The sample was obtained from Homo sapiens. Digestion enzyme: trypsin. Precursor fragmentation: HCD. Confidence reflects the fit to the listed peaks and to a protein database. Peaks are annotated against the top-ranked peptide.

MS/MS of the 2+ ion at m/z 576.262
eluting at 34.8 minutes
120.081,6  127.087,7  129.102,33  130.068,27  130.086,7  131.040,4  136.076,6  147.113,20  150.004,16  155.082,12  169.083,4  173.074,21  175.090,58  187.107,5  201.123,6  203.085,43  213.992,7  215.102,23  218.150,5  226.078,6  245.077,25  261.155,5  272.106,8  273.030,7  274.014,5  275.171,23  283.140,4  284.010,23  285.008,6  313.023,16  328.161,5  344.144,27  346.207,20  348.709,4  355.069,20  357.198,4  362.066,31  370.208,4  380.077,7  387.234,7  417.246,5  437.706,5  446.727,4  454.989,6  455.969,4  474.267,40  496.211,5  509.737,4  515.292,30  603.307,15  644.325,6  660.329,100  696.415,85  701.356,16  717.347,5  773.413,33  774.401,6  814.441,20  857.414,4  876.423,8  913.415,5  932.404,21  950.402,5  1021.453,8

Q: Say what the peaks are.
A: [(129.102, "y(1)-H2O"), (130.086, "y(1)-NH3"), (147.113, "y(1)"), (155.082, "b(2)-CH4SO"), (201.123, "y(2)-NH3"), (218.150, "y(2)"), (275.171, "y(3)"), (346.207, "y(4)"), (417.246, "y(5)"), (474.267, "y(6)"), (603.307, "y(7)"), (660.329, "y(8)"), (773.413, "y(9)")]

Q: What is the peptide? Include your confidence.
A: M[Oxidation]AC[Carbamidomethyl]LGEGAAGAK - secure, 99%

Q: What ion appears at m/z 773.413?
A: That's y(9) at m/z 773.413, in other words the last 9 residues (LGEGAAGAK), charge 1+.

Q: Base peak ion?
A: m/z 660.329 is identified as y(8), representing the last 8 residues (GEGAAGAK), charge 1+.

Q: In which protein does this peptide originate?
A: Putative ankyrin repeat domain-containing protein 26-like protein (ANKRD26P1, Q6NSI1), residues 244 to 255.